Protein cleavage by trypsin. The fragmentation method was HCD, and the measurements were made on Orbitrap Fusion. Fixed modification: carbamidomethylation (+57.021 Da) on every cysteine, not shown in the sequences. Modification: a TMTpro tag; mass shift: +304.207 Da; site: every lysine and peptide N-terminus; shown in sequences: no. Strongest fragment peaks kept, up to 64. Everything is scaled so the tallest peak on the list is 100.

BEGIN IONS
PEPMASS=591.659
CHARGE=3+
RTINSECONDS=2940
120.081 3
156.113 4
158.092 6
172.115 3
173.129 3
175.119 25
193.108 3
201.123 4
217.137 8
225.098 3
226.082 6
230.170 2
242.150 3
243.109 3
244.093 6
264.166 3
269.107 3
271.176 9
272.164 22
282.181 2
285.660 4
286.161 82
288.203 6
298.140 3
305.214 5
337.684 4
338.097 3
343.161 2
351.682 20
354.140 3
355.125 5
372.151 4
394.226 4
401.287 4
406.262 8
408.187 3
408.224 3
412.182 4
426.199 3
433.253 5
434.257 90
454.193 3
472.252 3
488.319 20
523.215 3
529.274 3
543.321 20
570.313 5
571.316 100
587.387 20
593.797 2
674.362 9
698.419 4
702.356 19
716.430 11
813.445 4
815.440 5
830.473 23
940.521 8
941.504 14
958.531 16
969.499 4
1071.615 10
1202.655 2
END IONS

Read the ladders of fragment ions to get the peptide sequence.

The precursor ion at m/z 591.659 carries charge 3+, so its neutral mass is 1771.955 Da.

In the y series, reading runs from the C-terminus and begins at water plus a proton (19.018):
y1 175.119: +156.101 = R
y2 288.203: +113.084 = L/I
y3 401.287: +113.084 = L/I
y4 488.319: +87.032 = S
y5 587.387: +99.068 = V
y6 716.430: +129.043 = E
y7 830.473: +114.043 = N
y8 958.531: +128.058 = Q
y9 1071.615: +113.084 = L/I
y10 1202.655: +131.040 = M
Taking the last y ion from MH+ leaves 570.31 = perhaps E + H, after taking off the terminal +304.21 (order unknown)

From the N-terminus, the b series, with one proton (1.007) as its origin:
b1 434.257: +433.250 = E with the terminal +304.21
b2 571.316: +137.059 = H
b3 702.356: +131.040 = M
b4 815.440: +113.084 = L/I

The matching peptide is EHMIQNEVSILR; 1771.958 Da is its calculated mass. Telling L from I takes more than these masses.

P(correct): 99%
What each peak is: y1 175.119, y2 288.203, y3 401.287, y4 488.319, y5 587.387, y6 716.430, y7 830.473, y8 958.531, y9 1071.615, y10 1202.655, b1 434.257, b2 571.316, b2²⁺ 286.161, b3 702.356, b3²⁺ 351.682, b4 815.440, b4²⁺ 408.224, b5²⁺ 472.252, b6²⁺ 529.274, b7²⁺ 593.797, y1-NH3 158.092, y2-NH3 271.176, y6-H2O 698.419, y7-NH3 813.445, y8-H2O 940.521, y8-NH3 941.504, a1 406.262, a2 543.321, a3 674.362, int(SI-CO) 173.129, int(SI) 201.123, int(NE-H2O) 226.082, int(IQ) 242.150, int(QN) 243.109, int(NE) 244.093, int(HM) 269.107, int(NEV) 343.161, int(QNE-H2O) 354.140, int(QNE) 372.151, intact tag 305.214